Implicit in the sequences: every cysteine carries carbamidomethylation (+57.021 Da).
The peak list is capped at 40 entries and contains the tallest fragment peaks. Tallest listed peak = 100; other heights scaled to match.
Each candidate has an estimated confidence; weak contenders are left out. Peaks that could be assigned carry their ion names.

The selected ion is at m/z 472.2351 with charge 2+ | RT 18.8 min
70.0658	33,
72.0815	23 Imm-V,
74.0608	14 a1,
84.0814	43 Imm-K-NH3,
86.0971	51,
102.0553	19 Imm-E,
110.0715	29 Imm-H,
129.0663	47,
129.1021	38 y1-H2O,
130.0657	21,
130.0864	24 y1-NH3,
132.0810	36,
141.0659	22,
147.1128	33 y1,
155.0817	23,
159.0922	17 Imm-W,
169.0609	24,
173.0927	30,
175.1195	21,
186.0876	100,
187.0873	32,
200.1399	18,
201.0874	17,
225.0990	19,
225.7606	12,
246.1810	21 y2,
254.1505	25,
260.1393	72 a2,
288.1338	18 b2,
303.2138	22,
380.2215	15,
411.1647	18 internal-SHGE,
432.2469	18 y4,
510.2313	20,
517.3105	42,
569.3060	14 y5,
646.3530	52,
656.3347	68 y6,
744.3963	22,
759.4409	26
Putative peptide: TWSHGEVK, confident
Matched intensity: 39% | Protein match: DNA-directed RNA polymerase subunit beta' (rpoC, A0ABY6I9X6) | Position in protein: 22-29 | Organism: Streptomyces peucetius | Residues whose order the peaks leave open: T1-W2, G5-E6

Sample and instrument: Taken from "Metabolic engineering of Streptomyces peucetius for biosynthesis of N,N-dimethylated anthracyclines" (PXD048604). Species sampled: Streptomyces peucetius subsp. caesius. The digestion used trypsin. These are HCD spectra acquired on Q Exactive HF.